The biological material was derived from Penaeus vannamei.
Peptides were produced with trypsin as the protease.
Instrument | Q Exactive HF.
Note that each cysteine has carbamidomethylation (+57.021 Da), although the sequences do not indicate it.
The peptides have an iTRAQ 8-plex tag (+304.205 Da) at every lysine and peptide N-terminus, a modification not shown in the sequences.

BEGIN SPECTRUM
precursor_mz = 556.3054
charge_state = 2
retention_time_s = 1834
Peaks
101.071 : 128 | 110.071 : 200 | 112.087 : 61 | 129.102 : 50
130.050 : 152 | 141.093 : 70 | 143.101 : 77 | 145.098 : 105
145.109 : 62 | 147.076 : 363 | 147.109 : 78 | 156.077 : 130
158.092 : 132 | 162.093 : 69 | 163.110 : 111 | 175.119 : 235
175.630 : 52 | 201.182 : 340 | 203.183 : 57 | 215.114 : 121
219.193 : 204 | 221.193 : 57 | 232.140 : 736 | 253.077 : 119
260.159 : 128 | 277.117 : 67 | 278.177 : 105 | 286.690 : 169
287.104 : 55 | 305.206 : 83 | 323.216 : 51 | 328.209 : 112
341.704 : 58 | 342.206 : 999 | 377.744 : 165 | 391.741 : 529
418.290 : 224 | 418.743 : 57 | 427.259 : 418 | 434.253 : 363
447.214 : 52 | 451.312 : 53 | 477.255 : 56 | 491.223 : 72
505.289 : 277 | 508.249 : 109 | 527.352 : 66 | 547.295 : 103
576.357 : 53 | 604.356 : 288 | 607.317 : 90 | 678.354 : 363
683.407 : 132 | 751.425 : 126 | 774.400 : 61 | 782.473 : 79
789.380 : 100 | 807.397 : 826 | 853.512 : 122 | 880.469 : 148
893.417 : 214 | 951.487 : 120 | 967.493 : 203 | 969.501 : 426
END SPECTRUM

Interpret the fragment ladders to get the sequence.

The precursor, m/z 556.3054 with charge state 2+, has neutral mass 1110.596 Da.

y ions read from the C-terminal end; the starting point is water plus a proton (19.018):
y1 175.119: +156.101 = R
y2 232.140: +57.021 = G
y4 508.249: +276.109 = a gap, perhaps E + F
y5 607.317: +99.068 = V
y6 678.354: +71.037 = A
Step from the last y ion to MH+: 433.25 = E with the terminal +304.21

From the N-terminus, the b series, with one proton (1.007) as its origin:
b1 434.253: +433.246 = E with the terminal +304.21
b2 505.289: +71.036 = A
b3 604.356: +99.067 = V
b4 751.425: +147.069 = F
b5 880.469: +129.044 = E
Taking water and the last b ion from MH+ leaves 213.12 = a gap, perhaps G + R, or N + V

EAVFEGR is the matched peptide, and its calculated mass is 1110.598 Da.

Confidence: near certain
Marked peaks: 175.119 (y(1) +R) | 232.140 (y(2) +G) | 508.249 (y(4) +FE) | 607.317 (y(5) +V) | 678.354 (y(6) +A) | 434.253 (b(1) +E) | 505.289 (b(2) +A) | 604.356 (b(3) +V) | 751.425 (b(4) +F) | 880.469 (b(5) +E) | 158.092 (y(1)-NH3) | 215.114 (y(2)-NH3) | 491.223 (y(4)-NH3) | 547.295 (prec-H2O++) | 112.087 (R-NH3 immonium)